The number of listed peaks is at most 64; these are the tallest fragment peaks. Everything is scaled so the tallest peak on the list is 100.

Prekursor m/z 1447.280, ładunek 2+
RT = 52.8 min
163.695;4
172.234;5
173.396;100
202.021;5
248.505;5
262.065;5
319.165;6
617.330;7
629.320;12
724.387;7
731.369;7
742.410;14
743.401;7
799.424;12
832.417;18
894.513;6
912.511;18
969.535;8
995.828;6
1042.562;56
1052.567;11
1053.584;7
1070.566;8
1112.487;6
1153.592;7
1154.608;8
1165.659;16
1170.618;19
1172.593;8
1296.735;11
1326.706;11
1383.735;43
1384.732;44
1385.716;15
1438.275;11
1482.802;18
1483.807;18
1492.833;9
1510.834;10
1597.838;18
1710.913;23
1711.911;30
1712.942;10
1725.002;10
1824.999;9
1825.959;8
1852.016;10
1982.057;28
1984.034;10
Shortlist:
1. LGQ[+0.9840]SQ[+0.9840]LLGLGTILDVGGVQPLTNALNDGK	90%
Mods: deamidation on Q3 and deamidation on Q5; Formula: C126H213N33O44; Monoisotopic mass: 2892.5444 Da; Intensity explained: 69%; Bond coverage: 17 of 28; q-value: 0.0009; Source protein: D-alanyl-D-alanine carboxypeptidase (FEAC_08450, A0A0D8FWD0)
Fragment assignments:
- y3, 319.165
- y6, 617.330
- b6, 629.320
- b7-H2O, 724.387
- y7, 731.369
- b7, 742.410
- b8, 799.424
- y8, 832.417
- b9-H2O, 894.513
- b9, 912.511
- b10, 969.535
- y10, 1042.562
- b11-H2O, 1052.567
- b11, 1070.566
- y11-NH3, 1153.592
- b12-H2O, 1165.659
- y11, 1170.618
- b13, 1296.735
- y13, 1326.706
- y14, 1383.735
- y14 isotope, 1384.732
- precursor-H2O++, 1438.275
- y15, 1482.802
- y15 isotope, 1483.807
- b15-H2O, 1492.833
- b15, 1510.834
- y16, 1597.838
- y17, 1710.913
- y17 isotope, 1711.911
- b19, 1852.016
- y20, 1982.057

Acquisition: Sample species: Ferrimicrobium acidiphilum DSM 19497. Experimental condition: run type: fraction series; strain: DSM 19497; material: cells; fraction: basic reverse phase fraction 03. Enzyme used for proteolysis: trypsin. Tandem mass spectra were obtained on Orbitrap Fusion by means of HCD fragmentation.